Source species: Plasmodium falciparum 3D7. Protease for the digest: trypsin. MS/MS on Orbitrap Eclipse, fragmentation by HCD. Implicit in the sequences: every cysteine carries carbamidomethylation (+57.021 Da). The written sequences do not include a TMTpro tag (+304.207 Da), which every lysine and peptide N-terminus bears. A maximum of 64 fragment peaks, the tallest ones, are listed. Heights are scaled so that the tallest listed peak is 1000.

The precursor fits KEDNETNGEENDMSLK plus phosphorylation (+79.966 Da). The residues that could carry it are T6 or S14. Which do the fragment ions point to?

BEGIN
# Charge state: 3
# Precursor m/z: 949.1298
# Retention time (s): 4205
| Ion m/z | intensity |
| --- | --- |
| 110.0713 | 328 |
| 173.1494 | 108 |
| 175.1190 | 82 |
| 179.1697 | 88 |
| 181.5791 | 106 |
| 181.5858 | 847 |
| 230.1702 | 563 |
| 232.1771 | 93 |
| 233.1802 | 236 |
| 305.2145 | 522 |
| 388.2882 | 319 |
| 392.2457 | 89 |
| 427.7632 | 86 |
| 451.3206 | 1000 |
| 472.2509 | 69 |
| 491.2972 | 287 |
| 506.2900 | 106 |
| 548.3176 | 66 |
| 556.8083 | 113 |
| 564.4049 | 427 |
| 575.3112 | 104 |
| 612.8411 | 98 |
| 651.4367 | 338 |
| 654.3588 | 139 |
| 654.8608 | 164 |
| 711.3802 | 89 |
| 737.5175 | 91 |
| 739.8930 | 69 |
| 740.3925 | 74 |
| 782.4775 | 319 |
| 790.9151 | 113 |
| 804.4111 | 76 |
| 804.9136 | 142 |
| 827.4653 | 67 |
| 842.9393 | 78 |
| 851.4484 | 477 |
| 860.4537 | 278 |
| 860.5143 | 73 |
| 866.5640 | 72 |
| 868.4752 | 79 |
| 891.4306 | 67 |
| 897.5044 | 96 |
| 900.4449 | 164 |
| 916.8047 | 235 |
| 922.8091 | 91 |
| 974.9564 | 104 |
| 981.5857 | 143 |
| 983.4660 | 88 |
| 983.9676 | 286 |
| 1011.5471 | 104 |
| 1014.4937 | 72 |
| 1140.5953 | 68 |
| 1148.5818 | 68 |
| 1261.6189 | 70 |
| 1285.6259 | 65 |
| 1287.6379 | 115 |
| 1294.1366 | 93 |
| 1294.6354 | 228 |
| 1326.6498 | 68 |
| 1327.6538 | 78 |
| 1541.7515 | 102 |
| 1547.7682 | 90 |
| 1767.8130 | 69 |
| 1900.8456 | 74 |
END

Position of the modification: T6. Written out: KEDNET[+79.9663]NGEENDMSLK. It is T6, and not S14, that fits y3 at 651.4367, y4 at 782.4775 and y6 at 1011.5471.

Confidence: very high
Fragment ions: 451.3206 y1, 305.2145 whole tag, 564.4049 y2, 651.4367 y3, 782.4775 y4, 491.2972 b3++, 654.8608 b6-H3PO4++ iso1, 981.5857 b3, 804.9136 b9-H3PO4++ iso1, 654.3588 b6-H3PO4++, 1011.5471 y6, 612.8411 b5++, 897.5044 y5, 737.5175 b1, 711.3802 b7-H3PO4++, 983.4660 b12-H3PO4++, 1327.6538 y9 iso1, 804.4111 b9-H3PO4++, 740.3925 b8-H3PO4++ iso1, 866.5640 b2, 739.8930 b8-H3PO4++, 1140.5953 y7, 1326.6498 y9, 548.3176 b4++